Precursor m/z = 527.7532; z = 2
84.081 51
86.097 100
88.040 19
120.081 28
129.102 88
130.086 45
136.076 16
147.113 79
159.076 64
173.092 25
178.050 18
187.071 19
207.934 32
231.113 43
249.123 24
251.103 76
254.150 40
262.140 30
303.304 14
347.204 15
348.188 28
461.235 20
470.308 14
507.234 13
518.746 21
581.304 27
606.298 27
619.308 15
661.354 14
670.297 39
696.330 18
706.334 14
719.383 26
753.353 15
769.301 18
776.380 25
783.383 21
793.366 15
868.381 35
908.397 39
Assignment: RISIC(+45.99)SSDK
ID confidence: 99%
Formula: C41H75N13O15S2; Matched intensity: 42%; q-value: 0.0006; Source protein: Histone deacetylase 1 (Hdac1, O09106); Position in protein: 404-412
Peaks accounted for:
147.113 → y1
262.140 → y2
470.308 → b4
619.308 → b5
706.334 → b6
793.366 → b7
908.397 → b8
129.102 → y1-H2O
130.086 → y1-NH3
518.746 → prec-H2O++
84.081 → Imm-K-NH3
86.097 → Imm-L/I
88.040 → Imm-D

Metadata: The sample was prepared from Mus musculus. Conditions of this sample: strain: TSGFP trophoblast stem cell line; material: trophoblast stem cells; genotype: Tbl1x-3xFlag overexpression; treatment: PD0325901; dose: 3 µM; extract: anti-FLAG co-immunoprecipitation of nuclear extract, on-bead digest; method: Q Exactive HF. Digestion: trypsin. Fragmentation | HCD.